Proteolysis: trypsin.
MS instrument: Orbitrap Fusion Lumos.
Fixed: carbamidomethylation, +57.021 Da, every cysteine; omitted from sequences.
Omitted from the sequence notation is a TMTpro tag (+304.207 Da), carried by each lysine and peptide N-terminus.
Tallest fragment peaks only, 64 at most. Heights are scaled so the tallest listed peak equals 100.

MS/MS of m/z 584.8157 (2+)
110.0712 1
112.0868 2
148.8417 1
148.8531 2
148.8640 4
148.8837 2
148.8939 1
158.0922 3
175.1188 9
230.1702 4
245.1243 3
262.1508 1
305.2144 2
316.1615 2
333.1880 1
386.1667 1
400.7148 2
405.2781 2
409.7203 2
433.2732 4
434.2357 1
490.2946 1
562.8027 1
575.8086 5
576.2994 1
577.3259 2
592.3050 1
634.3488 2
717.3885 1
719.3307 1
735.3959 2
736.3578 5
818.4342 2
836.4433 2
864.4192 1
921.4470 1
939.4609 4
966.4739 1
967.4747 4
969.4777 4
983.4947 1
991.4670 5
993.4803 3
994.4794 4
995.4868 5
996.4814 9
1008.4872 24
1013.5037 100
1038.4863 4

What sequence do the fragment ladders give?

The precursor ion at m/z 584.8157 carries charge 2+, so its neutral mass is 1167.617 Da.

Series: y; read from: C-terminus; start: water plus a proton (19.018):
y1 175.1188: +156.1010 = R
y2 262.1508: +87.0320 = S
y3 333.1880: +71.0372 = A
y4 434.2357: +101.0477 = T
y6 592.3050: +158.0693 = a gap (could be A + S, or G + T, in either order)
y8 736.3578: +144.0528 = a gap (could be G + S, in either order)
Delta (MH+ - last y): 432.27 = Q with the terminal +304.21

Take a proton (1.007) as the start and read the b series from the N-terminus:
b1 433.2732: +432.2659 = Q with the terminal +304.21
b2 490.2946: +57.0214 = G
b3 577.3259: +87.0313 = S
b4 634.3488: +57.0229 = G
b5 735.3959: +101.0471 = T
b6 836.4433: +101.0474 = T
Remainder from the last b ion to MH+ minus water: 314.17 = an unresolved gap

The peptide in the match is QGSGTTASR, at 1167.617 Da by calculation.

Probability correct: 99%
Fragment ions: imm(R-17) = 112.0868, y1-17 = 158.0922, y1 = 175.1188, y2-17 = 245.1243, y2 = 262.1508, tag ion = 305.2144, y3-17 = 316.1615, y3 = 333.1880, a1 = 405.2781, b1 = 433.2732, y4 = 434.2357, b2 = 490.2946, precursor-18^2 = 575.8086, precursor-17^2 = 576.2994, b3 = 577.3259, y6 = 592.3050, b4 = 634.3488, b5-18 = 717.3885, y8-17 = 719.3307, b5 = 735.3959, y8 = 736.3578, b6-18 = 818.4342, b6 = 836.4433